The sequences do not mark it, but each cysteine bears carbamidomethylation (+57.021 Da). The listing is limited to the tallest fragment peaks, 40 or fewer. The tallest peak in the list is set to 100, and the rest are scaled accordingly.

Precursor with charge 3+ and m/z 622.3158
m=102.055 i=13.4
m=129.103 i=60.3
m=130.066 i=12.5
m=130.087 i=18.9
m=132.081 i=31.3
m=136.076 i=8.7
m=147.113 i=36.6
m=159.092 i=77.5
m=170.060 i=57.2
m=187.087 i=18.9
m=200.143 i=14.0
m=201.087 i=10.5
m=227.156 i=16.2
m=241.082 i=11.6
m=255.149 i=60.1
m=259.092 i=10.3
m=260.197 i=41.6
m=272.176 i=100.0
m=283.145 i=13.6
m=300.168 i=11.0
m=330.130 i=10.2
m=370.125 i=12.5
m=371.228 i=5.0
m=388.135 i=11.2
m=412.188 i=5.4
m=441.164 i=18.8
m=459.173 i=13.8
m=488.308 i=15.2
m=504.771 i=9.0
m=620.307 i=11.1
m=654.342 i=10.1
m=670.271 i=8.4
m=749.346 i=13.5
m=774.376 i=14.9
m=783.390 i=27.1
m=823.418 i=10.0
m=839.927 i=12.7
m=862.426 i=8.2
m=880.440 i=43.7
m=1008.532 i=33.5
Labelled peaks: 147.113 -> y1+ +K | 260.197 -> y2+ +I | 488.308 -> y4+ +VE | 823.418 -> y7+ +GYD | 880.440 -> y8+ +G | 1008.532 -> y9+ +K | 504.771 -> y9++ | 654.342 -> y12++ +EAV | 783.390 -> y14++ +EE | 839.927 -> y15++ +I | 300.168 -> b2+ +WI | 129.103 -> y1-H2O+ | 130.087 -> y1-NH3+ | 371.228 -> y3-H2O+ | 862.426 -> y8-H2O+ | 774.376 -> y14-H2O++ | 272.176 -> a2+ | 201.087 -> int EA | 241.082 -> int EE-H2O | 259.092 -> int EE | 330.130 -> int EEA | 370.125 -> int EEE-H2O | 388.135 -> int EEE | 459.173 -> int EEEA | 102.055 -> imm. E | 136.076 -> imm. Y | 159.092 -> imm. W
Putative IDs:
1. WIEEEAVKGGYDVEIK, probability 99%
Molecular formula: C85H129N19O28
Monoisotopic mass: 1863.9254 Da
Error: +0.1 ppm
Intensity explained: 69%
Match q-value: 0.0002

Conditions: The sample under study is from Homo sapiens. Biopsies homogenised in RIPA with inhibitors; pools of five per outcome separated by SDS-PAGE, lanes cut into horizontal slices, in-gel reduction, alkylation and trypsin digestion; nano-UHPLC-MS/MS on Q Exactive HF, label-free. Recorded for this sample: run type: fraction series; material: kidney cortex biopsy, pooled; fraction: gel slice 08. Digested with trypsin. Mass spectrometer used: Q Exactive HF.